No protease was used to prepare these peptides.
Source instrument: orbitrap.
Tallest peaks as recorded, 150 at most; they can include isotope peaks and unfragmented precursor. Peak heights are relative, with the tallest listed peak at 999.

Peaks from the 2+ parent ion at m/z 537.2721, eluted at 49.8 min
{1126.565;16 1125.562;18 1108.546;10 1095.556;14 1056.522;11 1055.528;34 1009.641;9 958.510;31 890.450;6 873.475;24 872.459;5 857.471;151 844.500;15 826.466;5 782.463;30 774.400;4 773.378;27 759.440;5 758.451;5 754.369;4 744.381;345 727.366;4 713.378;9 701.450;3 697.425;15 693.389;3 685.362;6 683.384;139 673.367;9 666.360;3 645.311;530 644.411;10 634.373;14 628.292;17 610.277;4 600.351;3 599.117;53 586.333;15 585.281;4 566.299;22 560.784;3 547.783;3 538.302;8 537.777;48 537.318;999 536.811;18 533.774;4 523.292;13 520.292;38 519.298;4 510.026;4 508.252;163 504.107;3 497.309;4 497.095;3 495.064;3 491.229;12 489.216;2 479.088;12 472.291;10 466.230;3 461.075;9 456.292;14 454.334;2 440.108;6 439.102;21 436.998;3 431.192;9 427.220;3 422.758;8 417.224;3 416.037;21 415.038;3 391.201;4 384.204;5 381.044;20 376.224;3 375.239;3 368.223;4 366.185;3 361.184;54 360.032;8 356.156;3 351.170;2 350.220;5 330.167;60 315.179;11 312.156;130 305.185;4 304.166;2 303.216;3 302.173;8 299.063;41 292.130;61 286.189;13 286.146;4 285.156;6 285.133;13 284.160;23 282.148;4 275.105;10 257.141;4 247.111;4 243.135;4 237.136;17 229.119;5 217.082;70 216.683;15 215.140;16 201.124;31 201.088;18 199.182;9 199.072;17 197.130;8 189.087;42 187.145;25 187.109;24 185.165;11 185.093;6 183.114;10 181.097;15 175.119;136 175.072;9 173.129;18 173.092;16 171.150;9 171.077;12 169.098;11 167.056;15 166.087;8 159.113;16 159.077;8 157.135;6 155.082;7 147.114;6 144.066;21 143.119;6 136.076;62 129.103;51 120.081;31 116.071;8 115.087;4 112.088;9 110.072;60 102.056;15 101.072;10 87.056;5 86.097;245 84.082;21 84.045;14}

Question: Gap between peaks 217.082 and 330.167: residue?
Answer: Gap: 113.085 | Match: leucine or isoleucine (L/I) | Residue mass: 113.084

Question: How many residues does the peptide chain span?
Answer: It contains 9 residues.

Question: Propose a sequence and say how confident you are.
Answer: DTIVHFGER - very high, 99%

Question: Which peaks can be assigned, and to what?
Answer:
imm(E-H2O) 84.05
imm(L/I) 86.10
imm(E) 102.06
imm(H) 110.07
imm(R-NH3) 112.09
imm(F) 120.08
y1 175.12
internal TI-CO 187.15
a2 189.09
internal TI-H2O 197.13
b2-H2O 199.07
internal TI 215.14
b2 217.08
internal VH 237.14
internal HF-CO 257.14
internal HF 285.13
a3 302.17
y2 304.17
b3-H2O 312.16
b3 330.17
internal IVH 350.22
y3 361.18
internal VHF 384.20
y4-NH3 491.23
y4 508.25
a5 538.30
b5 566.30
y5 645.31
y6 744.38
y7 857.47
y8 958.51

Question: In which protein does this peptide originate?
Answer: NAD-dependent protein deacetylase sirtuin-7 (SIRT7, Q9NRC8), residues 234 to 242.

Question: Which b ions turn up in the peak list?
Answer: b2, b3 and b5.

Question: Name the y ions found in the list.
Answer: y1, y2, y3, y4, y5, y6, y7 and y8.